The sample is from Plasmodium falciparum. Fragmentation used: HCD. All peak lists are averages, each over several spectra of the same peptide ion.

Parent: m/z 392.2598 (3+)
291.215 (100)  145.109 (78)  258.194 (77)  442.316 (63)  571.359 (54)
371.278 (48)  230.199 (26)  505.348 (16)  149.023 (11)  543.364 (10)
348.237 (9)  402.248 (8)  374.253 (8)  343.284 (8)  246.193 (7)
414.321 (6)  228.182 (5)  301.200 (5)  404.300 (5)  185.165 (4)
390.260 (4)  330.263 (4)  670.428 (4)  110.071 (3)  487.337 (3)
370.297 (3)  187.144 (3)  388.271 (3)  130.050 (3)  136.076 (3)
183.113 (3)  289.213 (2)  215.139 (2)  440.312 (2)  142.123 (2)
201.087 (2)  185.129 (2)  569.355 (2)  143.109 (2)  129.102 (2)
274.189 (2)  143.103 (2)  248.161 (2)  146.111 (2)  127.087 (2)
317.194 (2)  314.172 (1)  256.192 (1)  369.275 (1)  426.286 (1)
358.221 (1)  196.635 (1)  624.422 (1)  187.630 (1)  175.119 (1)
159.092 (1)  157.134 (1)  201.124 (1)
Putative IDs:
- (itraq4)-LIAEVITK(itraq4)	almost certain, 99%
Backbone bonds with an ion: 7 of 7
Order taken from the database: none
Fragment assignments:
mz,ion
145.11,tag ion
146.11,y1++
157.13,internal IA-CO
185.13,internal IA
187.14,internal IT-CO
187.63,y2-H2O++
196.64,y2++
201.09,internal AE
215.14,internal IT
230.20,a1
258.19,b1
274.19,y1-NH3
291.22,y1
314.17,internal IAE
343.28,a2
371.28,b2
374.25,y2-H2O
414.32,a3
442.32,b3
487.34,y3-H2O
505.35,y3
543.36,a4
571.36,b4
670.43,b5